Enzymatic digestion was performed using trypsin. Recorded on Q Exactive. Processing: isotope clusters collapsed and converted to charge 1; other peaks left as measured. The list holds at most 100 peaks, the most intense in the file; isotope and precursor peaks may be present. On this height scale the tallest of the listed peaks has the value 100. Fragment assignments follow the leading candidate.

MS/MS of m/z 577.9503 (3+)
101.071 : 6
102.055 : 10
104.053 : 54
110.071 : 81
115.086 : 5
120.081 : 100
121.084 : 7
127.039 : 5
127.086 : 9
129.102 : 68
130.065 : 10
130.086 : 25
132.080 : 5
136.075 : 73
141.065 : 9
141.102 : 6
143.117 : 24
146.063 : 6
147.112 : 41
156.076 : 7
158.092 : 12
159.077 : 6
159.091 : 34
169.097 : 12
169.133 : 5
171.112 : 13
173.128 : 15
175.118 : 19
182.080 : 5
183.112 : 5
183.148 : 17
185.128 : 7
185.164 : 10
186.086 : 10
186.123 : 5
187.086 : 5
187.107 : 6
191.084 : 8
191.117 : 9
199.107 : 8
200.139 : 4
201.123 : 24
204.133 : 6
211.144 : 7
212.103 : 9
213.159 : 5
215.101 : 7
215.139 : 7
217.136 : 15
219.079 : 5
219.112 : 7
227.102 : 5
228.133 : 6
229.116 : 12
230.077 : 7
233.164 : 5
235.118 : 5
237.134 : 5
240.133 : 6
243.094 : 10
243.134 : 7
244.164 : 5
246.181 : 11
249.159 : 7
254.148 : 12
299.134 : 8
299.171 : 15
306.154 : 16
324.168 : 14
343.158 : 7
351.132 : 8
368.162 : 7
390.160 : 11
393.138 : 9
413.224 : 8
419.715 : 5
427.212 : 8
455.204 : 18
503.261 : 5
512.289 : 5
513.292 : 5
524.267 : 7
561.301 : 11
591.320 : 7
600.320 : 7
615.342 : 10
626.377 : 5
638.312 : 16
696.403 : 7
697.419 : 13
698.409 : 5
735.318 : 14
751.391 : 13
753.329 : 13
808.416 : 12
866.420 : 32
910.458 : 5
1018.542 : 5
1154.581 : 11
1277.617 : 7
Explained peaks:
147.112  y1 +K
246.181  y2 +V
524.267  y4 +DY
638.312  y5 +N
751.391  y6 +L
1277.617  y11
219.079  b2 +MS
455.204  b4 +VH
753.329  b7 +PNS
866.420  b8 +I
129.102  y1-H2O
130.086  y1-NH3
735.318  b7-H2O
368.162  b7-H2O++
191.084  a2
427.212  a4
299.134  internal-PNS
306.154  internal-SVH-H2O
324.168  internal-SVH
343.158  internal-DLN
393.138  internal-NDY
104.053  immonium M
110.071  immonium H
136.075  immonium Y
Peptide: MSVHPNSIDLNDYVK
Estimated confidence: 0.99
Formula: C75H118N20O25S
Calculated monoisotopic mass: 1730.8298 Da
Precursor error: -0.4 ppm
Bond coverage: 9 of 14
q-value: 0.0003
Neutral mass: 1730.829 Da
Residues whose order the peaks leave open: M1-S2, V3-H4, P5-S7, D12-Y13